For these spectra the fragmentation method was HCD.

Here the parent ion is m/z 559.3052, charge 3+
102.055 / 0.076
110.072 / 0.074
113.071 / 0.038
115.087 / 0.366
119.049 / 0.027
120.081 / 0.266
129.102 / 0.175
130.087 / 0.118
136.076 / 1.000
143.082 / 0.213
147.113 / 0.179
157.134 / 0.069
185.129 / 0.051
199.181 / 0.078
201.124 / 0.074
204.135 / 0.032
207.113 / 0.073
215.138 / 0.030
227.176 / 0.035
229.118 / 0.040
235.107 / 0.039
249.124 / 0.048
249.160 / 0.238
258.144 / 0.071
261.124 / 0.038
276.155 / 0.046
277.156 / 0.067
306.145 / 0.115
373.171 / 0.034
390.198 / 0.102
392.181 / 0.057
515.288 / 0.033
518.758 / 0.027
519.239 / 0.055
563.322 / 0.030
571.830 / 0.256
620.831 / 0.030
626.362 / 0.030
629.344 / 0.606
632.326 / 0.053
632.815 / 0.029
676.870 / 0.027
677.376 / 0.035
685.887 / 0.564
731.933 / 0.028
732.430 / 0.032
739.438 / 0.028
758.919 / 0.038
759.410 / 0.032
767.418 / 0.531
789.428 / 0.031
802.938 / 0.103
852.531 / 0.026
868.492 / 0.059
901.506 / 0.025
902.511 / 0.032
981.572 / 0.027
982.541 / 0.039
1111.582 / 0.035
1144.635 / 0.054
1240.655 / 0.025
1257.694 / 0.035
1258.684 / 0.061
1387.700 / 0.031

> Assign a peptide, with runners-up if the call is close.
AAYLDLQRILENEK
ID confidence: confident
Other contenders: none

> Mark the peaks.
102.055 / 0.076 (E immonium)
110.072 / 0.074 (n/a)
113.071 / 0.038 (n/a)
115.087 / 0.366 (a2+)
119.049 / 0.027 (n/a)
120.081 / 0.266 (n/a)
129.102 / 0.175 (y1-H2O+)
130.087 / 0.118 (y1-NH3+)
136.076 / 1.000 (Y immonium)
143.082 / 0.213 (b2+)
147.113 / 0.179 (y1+)
157.134 / 0.069 (n/a)
185.129 / 0.051 (n/a)
199.181 / 0.078 (IL-CO internal)
201.124 / 0.074 (LD-CO internal)
204.135 / 0.032 (n/a)
207.113 / 0.073 (AY-CO internal)
215.138 / 0.030 (n/a)
227.176 / 0.035 (IL internal)
229.118 / 0.040 (LD internal)
235.107 / 0.039 (AY internal)
249.124 / 0.048 (n/a)
249.160 / 0.238 (YL-CO internal)
258.144 / 0.071 (y2-H2O+)
261.124 / 0.038 (n/a)
276.155 / 0.046 (y2+)
277.156 / 0.067 (YL internal)
306.145 / 0.115 (b3+)
373.171 / 0.034 (y3-NH3+)
390.198 / 0.102 (y3+)
392.181 / 0.057 (YLD internal)
515.288 / 0.033 (y8++)
518.758 / 0.027 (n/a)
519.239 / 0.055 (y4+)
563.322 / 0.030 (y9-NH3++)
571.830 / 0.256 (y9++)
620.831 / 0.030 (y10-NH3++)
626.362 / 0.030 (n/a)
629.344 / 0.606 (y10++)
632.326 / 0.053 (y5+)
632.815 / 0.029 (n/a)
676.870 / 0.027 (n/a)
677.376 / 0.035 (y11-NH3++)
685.887 / 0.564 (y11++)
731.933 / 0.028 (n/a)
732.430 / 0.032 (n/a)
739.438 / 0.028 (n/a)
758.919 / 0.038 (n/a)
759.410 / 0.032 (n/a)
767.418 / 0.531 (y12++)
789.428 / 0.031 (n/a)
802.938 / 0.103 (y13++)
852.531 / 0.026 (n/a)
868.492 / 0.059 (n/a)
901.506 / 0.025 (y7+)
902.511 / 0.032 (n/a)
981.572 / 0.027 (n/a)
982.541 / 0.039 (n/a)
1111.582 / 0.035 (n/a)
1144.635 / 0.054 (n/a)
1240.655 / 0.025 (y10-NH3+)
1257.694 / 0.035 (n/a)
1258.684 / 0.061 (n/a)
1387.700 / 0.031 (n/a)

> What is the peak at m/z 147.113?
The identity of the m/z 147.113 peak is y1+: the last residue (K), charge 1+.

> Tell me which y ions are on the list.
y1, y2, y3, y4, y5, y7, y8, y9, y10, y11, y12 and y13.